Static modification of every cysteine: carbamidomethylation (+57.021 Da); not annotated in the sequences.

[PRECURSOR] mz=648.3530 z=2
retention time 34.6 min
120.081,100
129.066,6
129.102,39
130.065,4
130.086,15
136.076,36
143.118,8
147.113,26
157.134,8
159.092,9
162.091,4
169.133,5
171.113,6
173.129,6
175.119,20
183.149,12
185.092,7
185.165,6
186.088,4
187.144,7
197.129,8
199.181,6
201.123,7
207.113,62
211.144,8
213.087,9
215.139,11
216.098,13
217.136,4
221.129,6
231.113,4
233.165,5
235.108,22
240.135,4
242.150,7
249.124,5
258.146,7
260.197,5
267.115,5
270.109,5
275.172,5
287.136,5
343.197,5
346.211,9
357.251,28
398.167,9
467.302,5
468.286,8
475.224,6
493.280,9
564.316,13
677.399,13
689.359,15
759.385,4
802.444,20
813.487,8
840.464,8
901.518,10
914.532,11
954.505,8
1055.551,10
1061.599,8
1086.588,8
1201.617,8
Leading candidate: SFFTNTIQPLK
Confidence: very strong, 99%
Next best: n/a
Modified residues: none; Error: -0.5 ppm; Bonds covered: 6 of 10; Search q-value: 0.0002; Measured neutral mass: 1294.691 Da; Stretches of unproven order: S1-F2, N5-Q8
Explained peaks: 120.081 = imm(F), 129.102 = y1-H2O, 130.086 = y1-NH3, 147.113 = y1, 207.113 = a2, 235.108 = b2, 260.197 = y2, 343.197 = int(TIQ), 357.251 = y3, 468.286 = y4-NH3, 813.487 = y7, 914.532 = y8, 1061.599 = y9

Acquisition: The protease used was trypsin. Spectra were acquired by HCD fragmentation; the instrument was Q Exactive HF.